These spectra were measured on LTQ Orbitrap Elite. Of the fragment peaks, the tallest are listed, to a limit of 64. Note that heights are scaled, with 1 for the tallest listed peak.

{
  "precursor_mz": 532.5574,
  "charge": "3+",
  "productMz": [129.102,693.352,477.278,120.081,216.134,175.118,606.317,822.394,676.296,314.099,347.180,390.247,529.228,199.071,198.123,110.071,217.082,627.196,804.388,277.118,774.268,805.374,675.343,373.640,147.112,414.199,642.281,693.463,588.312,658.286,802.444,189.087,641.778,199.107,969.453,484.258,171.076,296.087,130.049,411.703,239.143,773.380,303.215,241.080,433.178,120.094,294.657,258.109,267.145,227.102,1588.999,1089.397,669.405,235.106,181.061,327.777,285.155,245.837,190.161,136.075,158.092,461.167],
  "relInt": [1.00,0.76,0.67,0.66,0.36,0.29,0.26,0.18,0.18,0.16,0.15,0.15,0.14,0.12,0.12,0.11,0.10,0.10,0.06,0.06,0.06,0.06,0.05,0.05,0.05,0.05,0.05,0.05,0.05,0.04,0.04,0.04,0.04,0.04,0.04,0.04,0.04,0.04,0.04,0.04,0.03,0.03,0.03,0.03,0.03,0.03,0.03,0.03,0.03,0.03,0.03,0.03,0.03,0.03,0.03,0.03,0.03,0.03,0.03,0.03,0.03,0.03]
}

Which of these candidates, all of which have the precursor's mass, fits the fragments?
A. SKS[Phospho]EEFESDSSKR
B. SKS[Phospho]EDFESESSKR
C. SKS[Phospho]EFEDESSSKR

B
Per candidate, the matched b and y ions number 6 for A, 15 for B and 8 for C.

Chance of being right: 0.98
Ions assigned:
175.118: y(1)
303.215: y(2)
390.247: y(3)
477.278: y(4)
239.143: y(4)++
606.317: y(5)
693.352: y(6)
347.180: y(6)++
822.394: y(7)
411.703: y(7)++
969.453: y(8)
216.134: b(2)
627.196: b(5)
314.099: b(5)++
774.268: b(6)
158.092: y(1)-NH3
588.312: y(5)-H2O
294.657: y(5)-H2O++
675.343: y(6)-H2O
804.388: y(7)-H2O
805.374: y(7)-NH3
641.778: y(11)-H3PO4++
198.123: b(2)-H2O
199.107: b(2)-NH3
285.155: b(3)-H3PO4
414.199: b(4)-H3PO4
529.228: b(5)-H3PO4
676.296: b(6)-H3PO4
189.087: internal-ES-CO
199.071: internal-ES-H2O
217.082: internal-ES
277.118: internal-FE
120.081: imm. F
642.281: y(11)-H3PO4++ iso1